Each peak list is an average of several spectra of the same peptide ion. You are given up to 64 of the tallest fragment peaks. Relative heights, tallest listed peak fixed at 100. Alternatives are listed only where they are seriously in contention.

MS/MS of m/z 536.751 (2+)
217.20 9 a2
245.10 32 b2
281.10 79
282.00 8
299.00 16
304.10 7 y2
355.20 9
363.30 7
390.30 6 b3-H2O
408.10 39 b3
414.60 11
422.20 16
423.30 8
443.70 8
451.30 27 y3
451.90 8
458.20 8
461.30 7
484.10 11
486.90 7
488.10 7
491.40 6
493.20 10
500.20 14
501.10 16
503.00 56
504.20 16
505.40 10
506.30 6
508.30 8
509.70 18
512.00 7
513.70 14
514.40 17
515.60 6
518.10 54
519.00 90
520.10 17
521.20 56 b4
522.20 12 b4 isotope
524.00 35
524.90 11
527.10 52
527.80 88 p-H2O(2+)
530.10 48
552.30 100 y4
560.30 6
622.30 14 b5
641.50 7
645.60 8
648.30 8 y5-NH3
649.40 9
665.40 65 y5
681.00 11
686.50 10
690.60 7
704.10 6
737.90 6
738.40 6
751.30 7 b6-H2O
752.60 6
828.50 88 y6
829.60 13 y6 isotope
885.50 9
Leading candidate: DEYITFER
Estimated confidence: 0.99
Modifications: none; Monoisotopic mass: 1071.4873 Da; Intensity explained: 41%; Backbone bonds with an ion: 5 of 7; Protein match: Probable pyruvate dehydrogenase protein X component, mitochondrial (SPCC1259.09c, O94709); Organism: Schizosaccharomyces pombe

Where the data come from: The sample under study is from Schizosaccharomyces pombe. Which fragmentation method? CID. Fragment tolerance: 0.5 m/z.